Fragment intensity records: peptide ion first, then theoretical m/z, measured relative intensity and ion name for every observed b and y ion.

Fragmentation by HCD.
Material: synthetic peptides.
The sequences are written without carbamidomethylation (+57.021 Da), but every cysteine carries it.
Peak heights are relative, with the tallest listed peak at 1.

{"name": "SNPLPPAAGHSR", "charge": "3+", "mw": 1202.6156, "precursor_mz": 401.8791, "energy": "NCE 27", "MZ": [202.082, 299.135, 348.183, 396.709, 453.251, 456.231, 527.268, 598.306, 695.358, 792.411], "abundance": [0.10, 0.01, 0.18, 1.00, 0.02, 0.02, 0.03, 0.04, 0.12, 0.10], "annotation": ["b2", "b3", "y7^2+", "y8^2+", "y9^2+", "y4", "y5", "y6", "y7", "y8"]}

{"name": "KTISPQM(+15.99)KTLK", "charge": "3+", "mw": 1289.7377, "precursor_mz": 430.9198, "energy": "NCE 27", "MZ": [147.113, 230.150, 260.197, 264.163, 318.691, 328.192, 343.234, 361.245, 382.720, 430.266, 431.247, 465.758, 474.763, 489.340, 516.281, 527.319, 531.305, 572.823, 581.829, 636.375, 655.377, 764.433, 802.413, 861.486, 930.508, 948.518], "abundance": [0.19, 0.03, 0.04, 0.03, 0.02, 0.02, 0.05, 0.07, 0.01, 0.13, 1.00, 0.06, 0.46, 0.07, 0.05, 0.06, 0.21, 0.12, 0.49, 0.14, 0.04, 0.03, 0.04, 0.15, 0.02, 0.15], "annotation": ["y1", "b2", "y2", "b5^2+", "y5^2+", "b6^2+", "b3", "y3", "y6^2+", "b4", "y7^2+", "b8^2+", "y8^2+", "y4", "b9^2+", "b5", "y9^2+", "b10^2+", "y10^2+", "y5", "b6", "y6", "b7", "y7", "b8", "y8"]}

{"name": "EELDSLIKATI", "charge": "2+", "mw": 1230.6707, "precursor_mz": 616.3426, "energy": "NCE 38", "MZ": [132.102, 233.150, 259.092, 304.187, 372.177, 432.282, 545.366, 574.235, 658.450, 687.320, 745.482, 860.509, 973.593, 999.536], "abundance": [0.33, 0.39, 1.00, 0.03, 0.08, 0.89, 0.29, 0.06, 0.05, 0.06, 0.11, 0.08, 0.04, 0.03], "annotation": ["y1", "y2", "b2", "y3", "b3", "y4", "y5", "b5", "y6", "b6", "y7", "y8", "y9", "b9"]}

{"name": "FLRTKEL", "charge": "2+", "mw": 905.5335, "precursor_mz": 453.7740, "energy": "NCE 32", "MZ": [132.102, 261.160, 323.705, 380.240, 388.227, 417.261, 518.309, 646.404, 759.472, 775.446], "abundance": [0.29, 0.07, 0.10, 0.06, 0.88, 0.16, 0.08, 1.00, 0.26, 0.33], "annotation": ["y1", "b2", "b5^2+", "y6^2+", "b6^2+", "b3", "b4", "b5", "y6", "b6"]}

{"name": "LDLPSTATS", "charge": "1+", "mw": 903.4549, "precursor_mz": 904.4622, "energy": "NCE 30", "MZ": [207.098, 229.118, 342.202, 379.182, 439.255, 526.287, 563.267, 627.335, 676.351, 698.372, 799.420], "abundance": [0.09, 0.16, 0.15, 0.05, 0.10, 0.07, 1.00, 0.06, 0.17, 0.14, 0.10], "annotation": ["y2", "b2", "b3", "y4", "b4", "b5", "y6", "b6", "y7", "b7", "b8"]}

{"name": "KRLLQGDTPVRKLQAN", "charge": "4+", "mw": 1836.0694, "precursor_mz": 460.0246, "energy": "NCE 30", "MZ": [133.061, 204.098, 256.189, 398.287, 406.243, 422.254, 456.767, 463.283, 502.647, 505.293, 511.371, 513.806, 569.013, 570.332, 571.320, 599.831, 639.430, 663.860, 696.452, 811.478, 925.558], "abundance": [1.00, 0.18, 0.18, 0.06, 0.20, 0.12, 0.26, 0.21, 0.08, 0.20, 0.09, 0.30, 0.05, 0.12, 0.11, 0.70, 0.05, 0.18, 0.09, 0.11, 0.06], "annotation": ["y1", "y2", "b4^2+", "b3", "b7^2+", "b11^3+", "b8^2+", "y8^2+", "b13^3+", "b9^2+", "b4", "y9^2+", "b15^3+", "y15^3+", "y10^2+", "y11^2+", "b5", "y12^2+", "b6", "b7", "y8"]}

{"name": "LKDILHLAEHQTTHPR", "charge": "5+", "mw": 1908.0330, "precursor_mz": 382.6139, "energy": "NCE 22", "MZ": [136.589, 175.119, 205.119, 242.186, 255.643, 272.172, 292.819, 306.167, 357.213, 359.513, 360.724, 370.196, 390.893, 397.207, 409.231, 433.579, 438.725, 442.894, 470.297, 480.588, 500.944, 503.247, 510.278, 517.306, 518.283, 538.765, 546.630, 556.625, 583.381, 585.835, 595.307, 611.326, 663.837, 739.385], "abundance": [0.25, 0.15, 0.09, 0.10, 0.02, 1.00, 0.14, 0.10, 0.13, 0.14, 0.15, 0.21, 0.18, 0.46, 0.20, 0.09, 0.18, 0.88, 0.13, 0.92, 0.03, 0.12, 0.22, 0.24, 0.09, 0.30, 0.03, 0.23, 0.04, 0.09, 0.37, 0.23, 0.04, 0.07], "annotation": ["y2^2+", "y1", "y3^2+", "b2", "y4^2+", "y2", "y7^3+", "y5^2+", "b3", "y9^3+", "b6^2+", "y6^2+", "b10^3+", "y10^3+", "y3", "b11^3+", "y7^2+", "y11^3+", "b4", "y12^3+", "b13^3+", "y8^2+", "y4", "b9^2+", "y13^3+", "y9^2+", "b14^3+", "y14^3+", "b5", "b10^2+", "y10^2+", "y5", "y11^2+", "y6"]}

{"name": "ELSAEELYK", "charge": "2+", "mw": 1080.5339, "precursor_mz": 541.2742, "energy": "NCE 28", "MZ": [147.113, 243.134, 310.176, 330.166, 376.695, 420.211, 423.260, 476.753, 530.246, 552.303, 681.345, 752.383, 839.415, 952.499], "abundance": [0.13, 0.14, 0.20, 0.01, 0.02, 0.23, 0.11, 0.02, 0.04, 0.25, 0.58, 0.36, 1.00, 0.02], "annotation": ["y1", "b2", "y2", "b3", "y6^2+", "y7^2+", "y3", "y8^2+", "b5", "y4", "y5", "y6", "y7", "y8"]}

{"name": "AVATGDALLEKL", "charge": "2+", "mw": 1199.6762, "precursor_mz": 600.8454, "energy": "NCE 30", "MZ": [132.102, 171.113, 242.150, 260.197, 343.198, 389.239, 400.219, 480.274, 502.324, 515.793, 586.283, 615.408, 686.445, 699.367, 801.472, 812.451, 858.493, 959.541, 1030.578, 1129.646], "abundance": [0.03, 1.00, 0.27, 0.27, 0.09, 0.16, 0.01, 0.06, 0.21, 0.03, 0.02, 0.10, 0.13, 0.03, 0.08, 0.02, 0.48, 0.46, 1.00, 0.02], "annotation": ["y1", "b2", "b3", "y2", "b4", "y3", "b5", "y9^2+", "y4", "y10^2+", "b7", "y5", "y6", "b8", "y7", "b9", "y8", "y9", "y10", "y11"]}

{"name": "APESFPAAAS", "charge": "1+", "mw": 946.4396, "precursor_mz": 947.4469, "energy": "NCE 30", "MZ": [169.097, 248.124, 298.140, 416.214, 532.240, 563.282, 700.330, 771.367, 842.404], "abundance": [0.18, 0.05, 0.12, 1.00, 0.21, 0.10, 0.08, 0.16, 0.09], "annotation": ["b2", "y3", "b3", "y5", "b5", "y6", "b7", "b8", "b9"]}

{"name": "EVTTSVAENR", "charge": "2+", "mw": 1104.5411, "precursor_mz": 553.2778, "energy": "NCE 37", "MZ": [175.119, 229.118, 289.162, 330.166, 418.204, 489.242, 588.310, 675.342, 776.390, 877.437, 976.506], "abundance": [0.14, 0.25, 0.45, 0.03, 0.19, 0.85, 0.52, 1.00, 0.55, 0.90, 0.01], "annotation": ["y1", "b2", "y2", "b3", "y3", "y4", "y5", "y6", "y7", "y8", "y9"]}

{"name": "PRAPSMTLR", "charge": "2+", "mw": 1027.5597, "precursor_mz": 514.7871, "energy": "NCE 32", "MZ": [175.119, 254.161, 325.198, 371.189, 466.261, 640.324, 704.376, 741.371, 775.413, 854.455], "abundance": [1.00, 0.53, 0.13, 0.07, 0.13, 0.20, 0.53, 0.27, 0.87, 0.27], "annotation": ["y1", "b2", "b3", "b7^2+", "y8^2+", "b6", "y6", "b7", "y7", "b8"]}

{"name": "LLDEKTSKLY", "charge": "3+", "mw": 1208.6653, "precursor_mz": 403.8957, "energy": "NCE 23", "MZ": [182.081, 227.175, 295.165, 306.174, 342.202, 370.221, 423.260, 434.742, 458.261, 492.256, 510.292, 548.798, 611.340, 739.435, 868.477, 915.515], "abundance": [0.08, 0.10, 0.05, 0.01, 0.05, 0.04, 0.01, 0.19, 0.07, 0.87, 0.04, 1.00, 0.08, 0.03, 0.01, 0.02], "annotation": ["y1", "b2", "y2", "y5^2+", "b3", "y6^2+", "y3", "y7^2+", "b8^2+", "y8^2+", "y4", "y9^2+", "y5", "y6", "y7", "b8"]}

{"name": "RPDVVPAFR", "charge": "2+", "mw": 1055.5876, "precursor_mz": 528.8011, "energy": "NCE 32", "MZ": [175.119, 254.161, 284.166, 322.187, 332.692, 369.188, 450.751, 468.257, 490.277, 567.325, 589.346, 664.378, 688.414, 735.415, 803.441, 882.483, 900.494], "abundance": [0.71, 0.37, 0.04, 0.03, 0.06, 0.83, 0.15, 0.14, 0.30, 0.41, 0.18, 0.01, 1.00, 0.34, 0.37, 0.26, 0.66], "annotation": ["y1", "b2", "b5^2+", "y2", "b6^2+", "b3", "y8^2+", "b4", "y4", "b5", "y5", "b6", "y6", "b7", "y7", "b8", "y8"]}